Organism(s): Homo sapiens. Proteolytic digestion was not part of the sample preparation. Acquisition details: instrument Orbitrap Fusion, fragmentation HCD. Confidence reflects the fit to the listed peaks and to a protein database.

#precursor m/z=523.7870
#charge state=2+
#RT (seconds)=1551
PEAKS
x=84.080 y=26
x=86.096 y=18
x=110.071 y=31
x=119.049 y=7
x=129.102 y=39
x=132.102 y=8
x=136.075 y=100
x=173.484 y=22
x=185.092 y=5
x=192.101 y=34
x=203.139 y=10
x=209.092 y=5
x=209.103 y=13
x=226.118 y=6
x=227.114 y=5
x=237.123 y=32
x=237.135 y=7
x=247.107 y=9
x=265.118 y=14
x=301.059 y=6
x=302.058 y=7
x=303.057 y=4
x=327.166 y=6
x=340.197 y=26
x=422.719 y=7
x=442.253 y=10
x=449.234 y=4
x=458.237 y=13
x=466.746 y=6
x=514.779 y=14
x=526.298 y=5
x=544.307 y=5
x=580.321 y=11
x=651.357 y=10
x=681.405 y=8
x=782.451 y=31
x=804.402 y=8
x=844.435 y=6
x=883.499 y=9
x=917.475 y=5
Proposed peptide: YTTNKVHAI
Match probability: 0.99
Elemental formula: C47H75N13O14
Calculated monoisotopic mass: 1045.5556 Da
Share of listed intensity explained: 67%
Bond coverage: 6 of 8
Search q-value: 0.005
Order taken from the database: N4-V6
Peak labels: 84.08: immonium K-NH3, 86.10: immonium L/I, 110.07: immonium H, 132.10: y1, 136.08: immonium Y, 203.14: y2, 209.10: internal HA, 237.12: a2, 237.14: internal VH, 247.11: b2-H2O, 265.12: b2, 340.20: y3, 422.72: b7 2+, 442.25: y8 2+, 449.23: b8-H2O 2+, 458.24: b8 2+, 514.78: prec-H2O 2+, 681.41: y6, 782.45: y7, 844.44: b7, 883.50: y8